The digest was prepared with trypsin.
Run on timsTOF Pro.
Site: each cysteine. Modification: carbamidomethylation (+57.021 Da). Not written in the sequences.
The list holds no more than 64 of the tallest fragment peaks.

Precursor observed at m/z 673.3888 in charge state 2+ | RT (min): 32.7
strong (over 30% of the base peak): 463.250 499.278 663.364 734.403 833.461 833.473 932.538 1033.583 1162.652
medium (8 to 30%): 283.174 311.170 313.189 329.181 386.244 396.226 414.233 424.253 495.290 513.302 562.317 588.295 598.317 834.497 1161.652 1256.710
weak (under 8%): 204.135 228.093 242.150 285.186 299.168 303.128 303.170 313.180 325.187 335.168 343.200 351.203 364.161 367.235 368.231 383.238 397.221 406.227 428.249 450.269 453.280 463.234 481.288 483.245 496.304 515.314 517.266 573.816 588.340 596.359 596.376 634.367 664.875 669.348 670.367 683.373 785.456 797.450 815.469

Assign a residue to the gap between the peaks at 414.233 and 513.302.
They sit 99.069 apart, and that matches valine (V) (residue mass 99.068).

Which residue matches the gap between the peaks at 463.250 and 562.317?
Observed difference: 99.067. Matching residue: valine (V). Residue mass: 99.068.

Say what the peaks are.
242.150: b3
313.189: b4
329.181: internal GATV
396.226: b5-H2O
406.227: y4
414.233: b5
463.250: y5
495.290: b6-H2O
513.302: b6
562.317: y6
663.364: y7
664.875: precursor-NH3^2+
734.403: y8
833.473: y9
932.538: y10
1033.583: y11
1161.652: y13
1256.710: y14-H2O

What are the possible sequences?
ALGATVVATVGSTAK
Probability correct: 99%

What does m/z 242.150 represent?
The signal at m/z 242.150 corresponds to b3, namely the first 3 residues (ALG), charge 1+.